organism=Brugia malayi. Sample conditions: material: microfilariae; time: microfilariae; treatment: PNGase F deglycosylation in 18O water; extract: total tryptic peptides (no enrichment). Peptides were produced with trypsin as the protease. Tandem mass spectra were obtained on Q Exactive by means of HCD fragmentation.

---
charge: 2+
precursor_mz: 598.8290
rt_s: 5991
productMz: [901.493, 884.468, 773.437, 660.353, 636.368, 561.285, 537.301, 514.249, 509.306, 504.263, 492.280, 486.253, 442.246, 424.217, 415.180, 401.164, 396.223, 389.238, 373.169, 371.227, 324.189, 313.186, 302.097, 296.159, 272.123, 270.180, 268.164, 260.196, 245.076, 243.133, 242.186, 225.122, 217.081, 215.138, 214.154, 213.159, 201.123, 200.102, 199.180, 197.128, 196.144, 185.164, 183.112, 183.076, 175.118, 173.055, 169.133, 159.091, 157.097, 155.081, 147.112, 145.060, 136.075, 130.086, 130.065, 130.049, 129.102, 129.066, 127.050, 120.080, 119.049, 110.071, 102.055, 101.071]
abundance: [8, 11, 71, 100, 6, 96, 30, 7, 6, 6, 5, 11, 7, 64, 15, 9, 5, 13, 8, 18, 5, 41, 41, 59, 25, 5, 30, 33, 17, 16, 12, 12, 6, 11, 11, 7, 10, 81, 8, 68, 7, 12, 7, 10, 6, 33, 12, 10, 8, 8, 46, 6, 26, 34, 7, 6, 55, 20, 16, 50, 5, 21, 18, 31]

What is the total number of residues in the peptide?
The peptide is 11 residues long.

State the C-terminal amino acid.
That is lysine (K).

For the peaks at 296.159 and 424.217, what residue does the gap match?
For a gap of 128.058, the match is glutamine (Q), with residue mass 128.059.

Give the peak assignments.
mz,ion
101.071,immonium Q
102.055,immonium E
129.102,y1-H2O
130.086,y1-NH3
145.060,int. GD-CO
147.112,y1
157.097,int. VG
173.055,int. GD
185.164,int. IV-CO
197.128,a2
200.102,int. AQ
213.159,int. IV
215.138,int. EL-CO
217.081,int. DE-CO
225.122,b2
242.186,y2-H2O
243.133,int. EL
245.076,int. DE
260.196,y2
268.164,a3
270.180,int. IVG
272.123,int. VGD
296.159,b3
302.097,int. GDE
313.186,int. IAQ
371.227,y3-H2O
389.238,y3
396.223,a4
401.164,int. VGDE
415.180,int. GDEL
424.217,b4
442.246,y8-H2O++
486.253,y4-H2O
504.263,y4
509.306,a5
537.301,b5
561.285,y5
636.368,b6
660.353,y6
773.437,y7
884.468,y8-NH3
901.493,y8

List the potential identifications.
[Gln->pyro-Glu]-QIAQIVGDELK
Estimated confidence: 99%

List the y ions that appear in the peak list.
y1, y2, y3, y4, y5, y6, y7 and y8.

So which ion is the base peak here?
That peak, m/z 660.353, is y6: the last 6 residues (VGDELK), charge 1+.

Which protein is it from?
BMA-MTCH-1, isoform c (Bma-mtch-1, A0A1I9G3L3), residues 171 to 181 (not unique: other genes encoding it, 1).

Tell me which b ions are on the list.
b2, b3, b4, b5 and b6.